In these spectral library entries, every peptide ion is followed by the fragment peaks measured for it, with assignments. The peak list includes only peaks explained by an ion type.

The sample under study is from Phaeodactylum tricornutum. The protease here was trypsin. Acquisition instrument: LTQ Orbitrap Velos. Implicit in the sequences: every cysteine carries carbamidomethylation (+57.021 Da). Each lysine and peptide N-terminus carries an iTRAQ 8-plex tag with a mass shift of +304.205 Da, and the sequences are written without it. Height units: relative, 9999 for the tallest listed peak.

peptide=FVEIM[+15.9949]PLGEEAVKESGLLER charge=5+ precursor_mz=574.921
102.055 ... 2355 "immonium E"
175.120 ... 827 "y1"
183.149 ... 2613 "internal PL-CO"
211.144 ... 777 "internal PL"
245.096 ... 631 "internal M[+15.9949]P"
261.127 ... 976 "internal IM[+15.9949]"
268.166 ... 775 "internal PLG"
304.161 ... 936 "y2"
417.246 ... 2410 "y3"
452.278 ... 5697 "b1"
526.250 ... 1533 "internal PLGEE"
530.329 ... 1341 "y4"
551.346 ... 3251 "b2"
587.350 ... 3408 "y5"
597.287 ... 1077 "internal PLGEEA"
618.365 ... 9999 "y8++"
644.361 ... 3350 "y15+++"
644.696 ... 4685 "y15+++ isotope"
667.901 ... 2869 "y9++"
674.382 ... 5147 "y6"
680.388 ... 7305 "b3"
693.375 ... 1516 "y16+++"
703.418 ... 2004 "y10++"
767.937 ... 747 "y11++"
768.439 ... 1101 "y11++ isotope"
793.473 ... 3884 "b4"
803.424 ... 4355 "y7"
851.972 ... 898 "y13-H2O++"
852.463 ... 649 "y13-NH3++"
860.970 ... 5767 "y13++"
917.512 ... 746 "y14++"
918.019 ... 1325 "y14++ isotope"
940.510 ... 5827 "b5"
966.037 ... 2414 "y15++"
1150.646 ... 1058 "b7"
ID confidence: high